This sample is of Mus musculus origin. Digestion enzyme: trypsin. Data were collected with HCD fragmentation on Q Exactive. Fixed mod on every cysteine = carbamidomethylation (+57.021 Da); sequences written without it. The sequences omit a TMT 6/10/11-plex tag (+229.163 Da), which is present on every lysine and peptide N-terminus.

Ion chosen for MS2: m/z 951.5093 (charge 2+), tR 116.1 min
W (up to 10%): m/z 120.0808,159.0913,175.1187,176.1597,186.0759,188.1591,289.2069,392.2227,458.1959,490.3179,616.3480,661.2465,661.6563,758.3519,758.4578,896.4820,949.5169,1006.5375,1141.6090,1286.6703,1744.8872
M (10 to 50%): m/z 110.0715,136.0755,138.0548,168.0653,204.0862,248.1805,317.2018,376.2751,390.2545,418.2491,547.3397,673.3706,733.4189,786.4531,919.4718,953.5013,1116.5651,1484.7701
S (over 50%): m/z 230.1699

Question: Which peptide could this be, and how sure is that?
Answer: STPTGLYGYWGNK (firm, 99%)

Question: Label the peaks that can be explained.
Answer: 376.2751 y1, 490.3179 y2, 547.3397 y3, 733.4189 y4, 896.4820 y5, 953.5013 y6, 1116.5651 y7, 1286.6703 y9, 1484.7701 y11, 317.2018 b1, 418.2491 b2, 616.3480 b4, 673.3706 b5, 786.4531 b6, 949.5169 b7, 1006.5375 b8, 289.2069 a1, 390.2545 a2, 758.4578 a6, 136.0755 Imm-Y, 159.0913 Imm-W, 230.1699 cleaved tag

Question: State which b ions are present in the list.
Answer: b1, b2, b4, b5, b6, b7 and b8.

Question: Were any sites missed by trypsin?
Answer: Zero missed sites.

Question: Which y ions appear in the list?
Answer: y1, y2, y3, y4, y5, y6, y7, y9 and y11.

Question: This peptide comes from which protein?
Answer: Inositol polyphosphate 5-phosphatase K (Inpp5k, Q8C5L6), residues 135 to 147.